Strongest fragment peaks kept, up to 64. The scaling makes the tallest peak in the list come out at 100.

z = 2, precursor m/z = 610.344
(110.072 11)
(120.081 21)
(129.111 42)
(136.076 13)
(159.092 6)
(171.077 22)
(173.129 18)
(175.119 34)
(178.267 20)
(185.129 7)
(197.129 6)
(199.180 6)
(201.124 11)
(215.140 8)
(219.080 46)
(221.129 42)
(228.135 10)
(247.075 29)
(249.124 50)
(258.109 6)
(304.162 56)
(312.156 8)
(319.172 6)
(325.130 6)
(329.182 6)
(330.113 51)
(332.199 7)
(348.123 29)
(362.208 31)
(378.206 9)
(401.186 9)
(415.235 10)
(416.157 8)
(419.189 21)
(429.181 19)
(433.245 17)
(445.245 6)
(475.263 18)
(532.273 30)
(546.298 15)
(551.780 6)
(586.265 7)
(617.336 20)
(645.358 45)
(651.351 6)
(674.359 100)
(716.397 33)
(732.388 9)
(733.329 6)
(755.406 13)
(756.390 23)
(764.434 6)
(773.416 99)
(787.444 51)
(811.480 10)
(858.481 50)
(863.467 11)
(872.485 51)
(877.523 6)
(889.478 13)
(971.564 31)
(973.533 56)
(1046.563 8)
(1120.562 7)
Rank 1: TFLALGAAGVSGR - almost certain, 99%
Modifications: none | Chemical formula: C54H90N16O16 | Matched intensity: 36% | Bond coverage: 9 of 12 | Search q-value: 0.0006 | Protein: Exopolysaccharide export protein (pssN, Q2K587)
Annotation: 674.359 y8 | 787.444 y9 | 858.481 y10 | 249.124 b2 | 221.129 a2 | 175.119 y1 | 362.208 b3 | 971.564 y11 | 120.081 Imm-F | 617.336 y7 | 475.263 y5 | 433.245 b4 | 546.298 y6 | 415.235 b4-H2O | 228.135 int AGV | 332.199 int FLA | 319.172 y3
Probable second peptide in the scan: DYHLGFQSSAVIEQFPAHVHR (4+), giving 416.157 b3 | 586.265 b5 | 716.397 y6 | 733.329 b6 | 863.467 y7 | 1120.562 y9

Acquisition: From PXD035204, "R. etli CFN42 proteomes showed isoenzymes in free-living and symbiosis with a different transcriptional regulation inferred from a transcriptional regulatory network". The origin of the sample is Rhizobium etli CFN 42. Recorded for this sample: strain: CFN42; material: free-living cells; setting: free-living culture; time: 6 h growth; medium: minimal medium with ammonium chloride and succinate. Enzyme: trypsin. Mass spectrometer LTQ, fragmentation HCD.